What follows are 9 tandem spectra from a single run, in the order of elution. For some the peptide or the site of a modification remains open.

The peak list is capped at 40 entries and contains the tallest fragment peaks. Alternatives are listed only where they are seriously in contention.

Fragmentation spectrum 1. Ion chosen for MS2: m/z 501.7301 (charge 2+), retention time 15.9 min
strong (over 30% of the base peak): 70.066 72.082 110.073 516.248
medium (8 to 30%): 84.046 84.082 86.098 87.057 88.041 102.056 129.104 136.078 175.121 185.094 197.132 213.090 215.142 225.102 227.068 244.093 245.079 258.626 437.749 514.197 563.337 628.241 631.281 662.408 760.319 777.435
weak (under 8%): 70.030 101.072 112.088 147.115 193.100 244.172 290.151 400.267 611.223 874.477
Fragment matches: 175.121 -> y(1) +R, 290.151 -> y(2) +D, 516.248 -> y(4) +PE, 258.626 -> y(4) 2+, 631.281 -> y(5) +D, 760.319 -> y(6) +E, 102.056 -> a(1), 215.142 -> a(2), 70.066 -> imm. P, 84.046 -> imm. E-H2O, 86.098 -> imm. L/I, 88.041 -> imm. D, 112.088 -> imm. R-NH3
Candidates:
* EIEDPEDR (favoured)

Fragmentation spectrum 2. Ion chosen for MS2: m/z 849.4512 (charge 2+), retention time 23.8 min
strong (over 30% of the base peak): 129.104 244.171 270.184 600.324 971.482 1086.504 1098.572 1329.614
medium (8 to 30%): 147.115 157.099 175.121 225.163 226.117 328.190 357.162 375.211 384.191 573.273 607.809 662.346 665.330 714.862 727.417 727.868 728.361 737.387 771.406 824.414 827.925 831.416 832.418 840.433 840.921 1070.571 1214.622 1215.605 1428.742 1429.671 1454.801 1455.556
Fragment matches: 147.115 -> y(1) +K, 244.171 -> y(2) +P, 375.211 -> y(3) +M, 600.324 -> y(5) +PQ, 737.387 -> y(6) +H, 824.414 -> y(7) +S, 971.482 -> y(8) +F, 1086.504 -> y(9) +D, 1214.622 -> y(10) +K, 607.809 -> y(10) 2+, 665.330 -> y(11) 2+ +D, 714.862 -> y(12) 2+ +V, 771.406 -> y(13) 2+ +I, 157.099 -> b(2) +GV, 270.184 -> b(3) +I, 727.417 -> b(7), 1098.572 -> b(10) +FSH, 662.346 -> b(12) 2+ +PQ, 727.868 -> b(13) 2+ +M, 129.104 -> a(2), 1070.571 -> a(10), 840.433 -> precursor-H2O 2+, 328.190 -> internal-IVD, 357.162 -> internal-PQM
Candidates:
* GVIVDKDFSHPQMPK (secure)

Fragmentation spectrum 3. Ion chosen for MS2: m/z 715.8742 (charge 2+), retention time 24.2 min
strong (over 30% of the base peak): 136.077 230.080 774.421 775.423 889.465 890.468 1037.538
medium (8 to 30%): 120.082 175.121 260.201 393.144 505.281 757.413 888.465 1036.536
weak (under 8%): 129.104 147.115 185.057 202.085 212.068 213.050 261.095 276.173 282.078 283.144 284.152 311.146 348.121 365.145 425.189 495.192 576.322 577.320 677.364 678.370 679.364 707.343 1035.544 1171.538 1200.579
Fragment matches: 147.115 -> y(1) +K, 260.201 -> y(2) +I, 757.413 -> y(7), 261.095 -> b(2) +ME, 1171.538 -> b(11), 129.104 -> y(1)-H2O, 577.320 -> y(11)-NH3 2+, 707.343 -> precursor-NH3 2+
Candidates:
* MEGDLKGPEVDIK (probable)

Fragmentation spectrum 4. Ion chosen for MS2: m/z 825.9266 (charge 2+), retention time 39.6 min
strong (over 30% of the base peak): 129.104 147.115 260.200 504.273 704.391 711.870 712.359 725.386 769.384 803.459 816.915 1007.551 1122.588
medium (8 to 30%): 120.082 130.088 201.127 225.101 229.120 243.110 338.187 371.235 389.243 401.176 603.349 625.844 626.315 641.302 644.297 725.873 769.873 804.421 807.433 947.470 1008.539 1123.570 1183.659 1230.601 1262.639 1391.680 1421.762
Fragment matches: 147.115 -> y(1) +K, 260.200 -> y(2) +L, 389.243 -> y(3) +E, 504.273 -> y(4) +D, 603.349 -> y(5) +V, 704.391 -> y(6) +T, 803.459 -> y(7) +V, 1007.551 -> y(9) +GF, 1122.588 -> y(10) +D, 625.844 -> y(11) 2+ +K, 711.870 -> y(13) 2+ +GD, 769.384 -> y(14) 2+ +D, 229.120 -> b(2) +ID, 401.176 -> b(4) +GD, 644.297 -> b(6) +KD, 947.470 -> b(9) +GFV, 129.104 -> y(1)-H2O, 130.088 -> y(1)-NH3, 371.235 -> y(3)-H2O, 201.127 -> a(2), 816.915 -> precursor-H2O 2+, 120.082 -> imm. F
Candidates:
* IDGDKDGFVTVDELK (secure)

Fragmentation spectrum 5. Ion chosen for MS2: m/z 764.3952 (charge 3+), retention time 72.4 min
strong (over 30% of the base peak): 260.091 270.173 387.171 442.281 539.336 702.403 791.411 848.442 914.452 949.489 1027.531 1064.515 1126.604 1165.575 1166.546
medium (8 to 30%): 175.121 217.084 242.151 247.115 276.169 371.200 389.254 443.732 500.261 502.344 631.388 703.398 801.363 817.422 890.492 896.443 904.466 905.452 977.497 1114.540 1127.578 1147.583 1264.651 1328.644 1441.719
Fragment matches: 175.121 -> y(1) +R, 276.169 -> y(2) +T, 389.254 -> y(3) +L, 502.344 -> y(4) +I, 631.388 -> y(5) +E, 791.411 -> y(6) +C(cam), 848.442 -> y(7) +G, 949.489 -> y(8) +T, 1064.515 -> y(9) +D, 1165.575 -> y(10) +T, 1264.651 -> y(11) +V, 801.363 -> b(7), 914.452 -> b(8) +L, 1027.531 -> b(9) +L, 1126.604 -> b(10) +V, 896.443 -> b(8)-H2O, 217.084 -> internal-TD
Candidates:
* SAQFEHTLLVTDTGC(cam)EILTR (secure)

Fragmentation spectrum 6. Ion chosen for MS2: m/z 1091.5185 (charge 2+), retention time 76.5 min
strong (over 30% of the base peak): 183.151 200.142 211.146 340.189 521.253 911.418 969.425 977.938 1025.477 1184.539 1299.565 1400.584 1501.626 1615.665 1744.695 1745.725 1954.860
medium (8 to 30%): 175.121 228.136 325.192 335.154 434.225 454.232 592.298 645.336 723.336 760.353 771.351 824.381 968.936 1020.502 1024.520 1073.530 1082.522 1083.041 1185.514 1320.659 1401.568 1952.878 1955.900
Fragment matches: 175.121 -> y(1) +R, 335.154 -> y(2) +C(cam), 434.225 -> y(3) +V, 521.253 -> y(4) +S, 592.298 -> y(5) +A, 723.336 -> y(6) +M, 824.381 -> y(7) +T, 911.418 -> y(8) +S, 1024.520 -> y(9) +L, 1184.539 -> y(10) +C(cam), 1299.565 -> y(11) +D, 1400.584 -> y(12) +T, 1501.626 -> y(13) +T, 1615.665 -> y(14) +N, 1954.860 -> y(17) +PIE, 977.938 -> y(17) 2+, 228.136 -> b(2) +NL, 325.192 -> b(3) +P, 968.936 -> y(17)-H2O 2+, 969.425 -> y(17)-NH3 2+, 1025.477 -> y(18)-H2O 2+, 200.142 -> a(2), 1082.522 -> precursor-H2O 2+, 183.151 -> internal-LP-CO, 211.146 -> internal-LP, 340.189 -> internal-PIE, 454.232 -> internal-PIEN
Candidates:
* NLPIENTTDC(cam)LSTMASVC(cam)R (secure)

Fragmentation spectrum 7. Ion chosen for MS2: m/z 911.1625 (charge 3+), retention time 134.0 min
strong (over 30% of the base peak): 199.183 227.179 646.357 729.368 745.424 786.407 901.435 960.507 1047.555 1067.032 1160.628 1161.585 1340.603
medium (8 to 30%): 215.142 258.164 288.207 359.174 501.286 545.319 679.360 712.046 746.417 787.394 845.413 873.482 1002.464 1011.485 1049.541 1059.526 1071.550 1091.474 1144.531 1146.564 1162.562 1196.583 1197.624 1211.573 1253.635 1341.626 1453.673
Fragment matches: 1211.573 -> y(9), 1340.603 -> y(10) +E, 1453.673 -> y(11) +I, 1067.032 -> y(17) 2+, 1196.583 -> y(20) 2+ +TGT, 227.179 -> b(2) +II, 199.183 -> a(2)
Candidates:
* IILTGTPLQNNLIEYHC(cam)MVNFIK (probable)

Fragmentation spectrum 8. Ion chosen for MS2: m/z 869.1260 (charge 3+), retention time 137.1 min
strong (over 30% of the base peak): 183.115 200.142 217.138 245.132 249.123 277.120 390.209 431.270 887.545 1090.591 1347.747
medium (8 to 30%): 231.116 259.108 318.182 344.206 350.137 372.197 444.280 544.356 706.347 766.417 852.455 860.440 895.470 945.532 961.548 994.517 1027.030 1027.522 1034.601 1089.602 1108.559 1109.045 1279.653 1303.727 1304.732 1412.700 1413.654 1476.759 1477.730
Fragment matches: 318.182 -> y(3) +GNK, 431.270 -> y(4) +L, 544.356 -> y(5) +I, 887.545 -> y(8) +PFV, 444.280 -> y(8) 2+, 1034.601 -> y(9) +F, 1347.747 -> y(12) +PES, 1476.759 -> y(13) +E, 945.532 -> y(17) 2+, 1027.030 -> y(18) 2+ +Y, 1108.559 -> y(19) 2+ +Y, 277.120 -> b(2) +EF, 390.209 -> b(3) +I, 259.108 -> b(2)-H2O, 372.197 -> b(3)-H2O, 249.123 -> a(2), 245.132 -> internal-FP, 350.137 -> internal-YAD
Candidates:
* EFIYYADVKEPESFPFVILGNK (probable)

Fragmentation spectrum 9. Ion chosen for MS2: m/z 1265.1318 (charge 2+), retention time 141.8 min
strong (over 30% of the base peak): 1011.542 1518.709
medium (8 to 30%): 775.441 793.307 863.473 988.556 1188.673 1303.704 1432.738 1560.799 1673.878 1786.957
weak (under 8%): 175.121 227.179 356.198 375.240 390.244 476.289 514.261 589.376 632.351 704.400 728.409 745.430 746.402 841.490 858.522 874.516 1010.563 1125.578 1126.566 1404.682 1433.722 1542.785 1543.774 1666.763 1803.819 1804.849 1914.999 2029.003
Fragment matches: 175.121 -> y(1) +R, 746.402 -> y(6), 1011.542 -> y(9) +PPA, 1126.566 -> y(10) +D, 1404.682 -> y(12) +FM, 1666.763 -> y(14) +FD, 1803.819 -> y(15) +H, 514.261 -> b(5), 863.473 -> b(8) +LVH, 1125.578 -> b(10) +FD, 1518.709 -> b(13) +FMD
Candidates:
* LGIDDLVHFDFMDPPAPETLMR (probable)

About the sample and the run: The sample was taken from Homo sapiens. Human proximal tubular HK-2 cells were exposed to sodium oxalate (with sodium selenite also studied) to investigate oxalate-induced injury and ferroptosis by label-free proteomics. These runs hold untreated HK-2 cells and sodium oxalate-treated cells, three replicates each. Enzyme used for proteolysis: trypsin. How were the spectra acquired? On Q Exactive, using HCD.